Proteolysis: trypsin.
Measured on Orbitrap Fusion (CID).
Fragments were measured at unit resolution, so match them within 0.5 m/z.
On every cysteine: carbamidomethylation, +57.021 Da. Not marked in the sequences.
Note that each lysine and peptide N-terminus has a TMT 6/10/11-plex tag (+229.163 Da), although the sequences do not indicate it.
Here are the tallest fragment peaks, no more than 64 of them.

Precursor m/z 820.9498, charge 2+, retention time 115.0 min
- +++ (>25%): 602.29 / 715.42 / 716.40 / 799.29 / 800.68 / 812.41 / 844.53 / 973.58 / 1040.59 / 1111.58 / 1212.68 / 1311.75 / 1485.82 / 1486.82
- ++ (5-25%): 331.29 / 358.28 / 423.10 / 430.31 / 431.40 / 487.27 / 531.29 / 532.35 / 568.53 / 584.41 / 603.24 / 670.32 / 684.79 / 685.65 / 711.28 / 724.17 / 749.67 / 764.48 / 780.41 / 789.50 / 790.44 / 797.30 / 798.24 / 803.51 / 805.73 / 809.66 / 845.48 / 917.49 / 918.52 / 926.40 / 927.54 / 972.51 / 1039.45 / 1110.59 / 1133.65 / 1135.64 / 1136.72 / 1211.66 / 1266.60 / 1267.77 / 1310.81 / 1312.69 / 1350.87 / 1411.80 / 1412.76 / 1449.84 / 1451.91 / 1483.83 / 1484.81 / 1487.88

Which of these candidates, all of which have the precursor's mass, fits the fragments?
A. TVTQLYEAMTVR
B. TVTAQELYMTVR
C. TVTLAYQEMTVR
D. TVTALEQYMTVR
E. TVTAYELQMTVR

D: TVTALEQYMTVR. The b and y ion matches total 8 for A, 11 for B, 10 for C, 15 for D and 10 for E.

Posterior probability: 99%
Explained peaks: 812.41 [prec-H2O++]; 602.29 [b4]; 715.42 [b5]; 844.53 [b6]; 430.31 [b2]; 1211.66 [y10]; 797.30 [y6]; 331.29 [b1]; 972.51 [b7]; 1110.59 [y9]; 531.29 [b3]; 926.40 [y7]; 1449.84 [b11-NH3]; 603.24 [b4 iso1]; 1039.45 [y8]; 584.41 [b4-H2O]; 1135.64 [b8]; 1310.81 [y11]; 1266.60 [b9]; 358.28 [y3-NH3]; 780.41 [y6-NH3]; 431.40 [b2 iso1]